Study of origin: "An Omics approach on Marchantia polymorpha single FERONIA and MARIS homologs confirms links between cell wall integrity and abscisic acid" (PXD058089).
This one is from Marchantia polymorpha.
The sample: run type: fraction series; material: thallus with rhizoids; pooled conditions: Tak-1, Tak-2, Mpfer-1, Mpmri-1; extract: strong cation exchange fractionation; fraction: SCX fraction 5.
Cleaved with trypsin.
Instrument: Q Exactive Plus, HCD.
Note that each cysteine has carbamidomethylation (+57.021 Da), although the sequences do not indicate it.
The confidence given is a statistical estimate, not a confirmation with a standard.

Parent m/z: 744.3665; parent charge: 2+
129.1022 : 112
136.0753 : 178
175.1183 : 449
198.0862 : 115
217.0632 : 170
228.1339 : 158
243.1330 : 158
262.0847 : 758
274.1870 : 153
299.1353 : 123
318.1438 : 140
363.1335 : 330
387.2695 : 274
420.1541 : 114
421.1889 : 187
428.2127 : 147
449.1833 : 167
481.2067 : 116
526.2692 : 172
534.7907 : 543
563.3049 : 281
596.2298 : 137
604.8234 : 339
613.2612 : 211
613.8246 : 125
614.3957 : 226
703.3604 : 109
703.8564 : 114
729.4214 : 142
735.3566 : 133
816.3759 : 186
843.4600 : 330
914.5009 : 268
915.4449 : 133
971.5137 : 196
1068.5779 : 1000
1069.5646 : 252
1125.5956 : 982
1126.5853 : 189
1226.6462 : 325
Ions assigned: {"y1": 175.1183, "b2-CH4SO": 198.0862, "int QV": 228.1339, "b2": 262.0847, "y2": 274.1870, "b3-CH4SO": 299.1353, "b3": 363.1335, "y3": 387.2695, "b4": 420.1541, "y10++": 534.7907, "y11++": 563.3049, "y12-H2O++": 604.8234, "y12++": 613.8246, "y5": 614.3957, "y6": 729.4214, "precursor-H2O++": 735.3566, "y7": 843.4600, "y8": 914.5009, "y9": 971.5137, "y10": 1068.5779, "y11": 1125.5956, "y12": 1226.6462}
Putative peptide: M[Oxidation]NTGPGANDQVLVR, 99%
Chemical formula: C60H102N20O22S
Calculated monoisotopic mass: 1486.7198 Da
Error: -0.9 ppm
Bond coverage: 11 of 13
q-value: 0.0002
Neutral mass: 1486.718 Da